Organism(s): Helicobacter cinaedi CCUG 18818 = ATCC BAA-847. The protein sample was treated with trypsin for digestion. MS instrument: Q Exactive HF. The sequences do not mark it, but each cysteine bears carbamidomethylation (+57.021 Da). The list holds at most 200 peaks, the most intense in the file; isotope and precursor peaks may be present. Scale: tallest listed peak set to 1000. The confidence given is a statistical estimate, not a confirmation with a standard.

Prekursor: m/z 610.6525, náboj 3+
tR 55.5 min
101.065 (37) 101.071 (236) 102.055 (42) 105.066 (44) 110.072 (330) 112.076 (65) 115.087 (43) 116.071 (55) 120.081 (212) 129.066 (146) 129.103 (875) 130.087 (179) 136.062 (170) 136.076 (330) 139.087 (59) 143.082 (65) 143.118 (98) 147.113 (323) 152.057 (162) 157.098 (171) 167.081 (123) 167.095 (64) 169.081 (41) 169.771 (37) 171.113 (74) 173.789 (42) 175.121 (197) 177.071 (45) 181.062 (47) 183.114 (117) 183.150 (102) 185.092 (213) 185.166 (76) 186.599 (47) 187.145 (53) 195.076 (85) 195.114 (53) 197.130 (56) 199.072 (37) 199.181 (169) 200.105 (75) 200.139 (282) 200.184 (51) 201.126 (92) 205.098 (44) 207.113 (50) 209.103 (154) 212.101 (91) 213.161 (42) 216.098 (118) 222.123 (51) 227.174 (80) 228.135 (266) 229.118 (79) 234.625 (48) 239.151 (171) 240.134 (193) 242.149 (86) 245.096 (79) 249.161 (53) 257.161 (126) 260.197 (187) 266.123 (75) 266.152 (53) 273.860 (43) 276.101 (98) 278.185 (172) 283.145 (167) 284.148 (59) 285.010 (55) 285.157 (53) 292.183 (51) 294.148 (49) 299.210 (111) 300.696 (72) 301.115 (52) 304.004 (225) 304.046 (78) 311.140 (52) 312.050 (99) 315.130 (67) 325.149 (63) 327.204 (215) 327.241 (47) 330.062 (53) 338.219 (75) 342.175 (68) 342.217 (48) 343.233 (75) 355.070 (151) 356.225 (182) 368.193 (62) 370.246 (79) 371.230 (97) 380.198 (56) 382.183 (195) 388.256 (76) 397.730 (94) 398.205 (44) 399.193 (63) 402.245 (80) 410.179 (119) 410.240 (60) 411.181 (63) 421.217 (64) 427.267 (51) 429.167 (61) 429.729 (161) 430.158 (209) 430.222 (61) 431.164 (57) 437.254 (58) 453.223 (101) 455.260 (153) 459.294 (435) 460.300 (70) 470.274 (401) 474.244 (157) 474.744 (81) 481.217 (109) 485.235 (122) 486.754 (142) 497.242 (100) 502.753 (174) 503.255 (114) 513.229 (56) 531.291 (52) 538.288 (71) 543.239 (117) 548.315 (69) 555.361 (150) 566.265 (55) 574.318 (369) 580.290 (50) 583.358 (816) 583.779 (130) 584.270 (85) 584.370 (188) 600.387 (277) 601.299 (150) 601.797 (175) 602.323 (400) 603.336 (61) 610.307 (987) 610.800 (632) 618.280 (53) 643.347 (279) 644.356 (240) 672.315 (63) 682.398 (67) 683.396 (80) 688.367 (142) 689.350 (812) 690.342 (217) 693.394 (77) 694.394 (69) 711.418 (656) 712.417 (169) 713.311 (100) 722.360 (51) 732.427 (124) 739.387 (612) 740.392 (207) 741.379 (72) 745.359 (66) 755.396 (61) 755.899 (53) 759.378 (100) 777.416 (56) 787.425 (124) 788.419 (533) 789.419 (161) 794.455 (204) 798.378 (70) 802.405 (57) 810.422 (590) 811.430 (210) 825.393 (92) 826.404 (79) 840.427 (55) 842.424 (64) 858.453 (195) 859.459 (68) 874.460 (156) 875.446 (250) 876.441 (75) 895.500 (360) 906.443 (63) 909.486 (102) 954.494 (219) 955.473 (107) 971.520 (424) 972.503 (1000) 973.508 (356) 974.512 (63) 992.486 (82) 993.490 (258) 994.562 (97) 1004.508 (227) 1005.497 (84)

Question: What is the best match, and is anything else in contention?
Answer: {"KQVGGIQM[Oxidation]PSVN[Deamidated]DAQIK": "confident, 99%"}

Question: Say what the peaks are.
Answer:
y9	972.503
y1-H2O	129.103
b6	583.358
y6	689.350
b7	711.418
y7	788.419
y4	459.294
b5	470.274
y5	574.318
y9 13C	973.508
y1	147.113
int(GGI)	228.135
y8	875.446
imm Q	101.071
y9-H2O	954.494
int(VGGI)	327.204
b2-H2O²⁺	120.081
int(N[Deamidated]DAQ)	430.158
b8-CH4SO	794.455
b8	858.453
b2-NH3	240.134
y2	260.197
b3	356.225
y1-NH3	130.087
b2-H2O	239.151
b7 13C	712.417
y7 13C	789.419
b8²⁺	429.729
a6	555.361
y9²⁺	486.754
b2	257.161
y9-NH3	955.473
y3-NH3	371.230
y3-H2O	370.246
y3	388.256
y8 13C	876.441
b3-H2O	338.219
y4 13C	460.300
b8 13C	859.459
int(QVGG)	342.175
int(DAQ)	315.130
b16²⁺	842.424
b8-NH3²⁺	421.217
y9 13C2	974.512
y6-NH3	672.315
int(N[Deamidated]DAQ) 13C	431.164
int(QVG)	285.157
b6²⁺	292.183

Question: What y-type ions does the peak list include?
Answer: y1, y2, y3, y4, y5, y6, y7, y8 and y9.

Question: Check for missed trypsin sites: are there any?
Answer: The count is 1, after K1.

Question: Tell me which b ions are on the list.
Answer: b2, b3, b5, b6, b7, b8 and b16.

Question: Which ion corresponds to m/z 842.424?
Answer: m/z 842.424 represents b16²⁺, namely the first 16 residues (KQVGGIQMPSVNDAQI), charge 2+.